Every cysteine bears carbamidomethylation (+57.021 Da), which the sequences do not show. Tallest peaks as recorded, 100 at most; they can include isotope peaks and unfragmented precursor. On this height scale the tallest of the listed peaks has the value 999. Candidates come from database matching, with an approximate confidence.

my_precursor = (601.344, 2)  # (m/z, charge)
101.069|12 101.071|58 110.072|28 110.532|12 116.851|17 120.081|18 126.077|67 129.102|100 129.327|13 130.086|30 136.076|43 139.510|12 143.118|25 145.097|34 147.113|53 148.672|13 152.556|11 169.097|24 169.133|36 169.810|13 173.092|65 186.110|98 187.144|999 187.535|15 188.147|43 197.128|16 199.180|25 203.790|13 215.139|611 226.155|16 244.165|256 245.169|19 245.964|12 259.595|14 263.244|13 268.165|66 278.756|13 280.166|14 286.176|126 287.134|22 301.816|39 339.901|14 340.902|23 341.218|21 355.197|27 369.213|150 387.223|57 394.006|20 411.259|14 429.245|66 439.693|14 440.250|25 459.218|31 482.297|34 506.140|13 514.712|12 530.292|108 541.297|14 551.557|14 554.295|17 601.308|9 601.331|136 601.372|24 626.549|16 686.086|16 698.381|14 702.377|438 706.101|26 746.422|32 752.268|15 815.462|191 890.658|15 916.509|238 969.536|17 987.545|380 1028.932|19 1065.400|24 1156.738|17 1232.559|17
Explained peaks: 147.11 is y1, 244.17 is y2, 429.25 is y4, 530.29 is y5, 702.38 is y7, 815.46 is y8, 916.51 is y9, 987.55 is y10, 215.14 is b2, 286.18 is b3, 387.22 is b4, 129.10 is y1-H2O, 130.09 is y1-NH3, 226.16 is y2-H2O, 355.20 is y3-NH3, 969.54 is y10-H2O, 197.13 is b2-H2O, 268.17 is b3-H2O, 369.21 is b4-H2O, 482.30 is b5-H2O, 187.14 is a2, 145.10 is int(AT-CO), 173.09 is int(AT), 287.13 is int(TGQ), 101.07 is immonium Q, 188.15 is a2 iso1, 245.17 is y2 iso1
Best hit: TLATITATGQPK (0.99)
PTMs: none
Molecular formula: C52H92N14O18
Intensity explained: 78%
Organism: Synechocystis sp.

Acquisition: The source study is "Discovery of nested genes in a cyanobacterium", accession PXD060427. The sample comes from Synechocystis sp. PCC 6803. Digestion was done with trypsin. Note that the instrument was Q Exactive HF. These are deconvoluted peaks, so an ion of higher charge, the precursor included, can appear at its 1+ m/z.